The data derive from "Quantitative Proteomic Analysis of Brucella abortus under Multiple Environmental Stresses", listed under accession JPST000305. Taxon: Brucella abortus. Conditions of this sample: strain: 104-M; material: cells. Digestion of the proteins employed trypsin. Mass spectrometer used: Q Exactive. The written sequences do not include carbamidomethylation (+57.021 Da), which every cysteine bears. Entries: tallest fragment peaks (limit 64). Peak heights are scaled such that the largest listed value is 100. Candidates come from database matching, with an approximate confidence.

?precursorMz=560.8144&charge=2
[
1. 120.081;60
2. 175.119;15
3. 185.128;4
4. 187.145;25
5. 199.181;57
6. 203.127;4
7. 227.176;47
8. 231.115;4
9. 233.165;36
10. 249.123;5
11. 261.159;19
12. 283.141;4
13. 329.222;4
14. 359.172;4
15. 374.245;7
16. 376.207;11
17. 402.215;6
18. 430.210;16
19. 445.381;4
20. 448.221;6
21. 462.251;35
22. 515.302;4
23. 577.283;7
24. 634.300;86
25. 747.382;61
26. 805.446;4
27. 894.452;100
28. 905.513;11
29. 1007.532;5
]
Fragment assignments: 120.081: immonium F; 175.119: y1; 199.181: a2; 227.176: b2; 231.115: MV internal; 233.165: LF-CO internal; 261.159: LF internal; 374.245: b3; 462.251: y4; 577.283: y5; 634.300: y6; 747.382: y7; 894.452: y8; 1007.532: y9
Proposed sequence: LLFLGDMVGR
Chance of being right: 99%
Chemical formula: C51H85N13O13S
Monoisotopic mass: 1119.6111 Da
Matched intensity: 83%
Cleavages seen: 7 of 9
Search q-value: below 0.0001
Protein's organism: Brucella abortus
Residues whose order the peaks leave open: M7-G9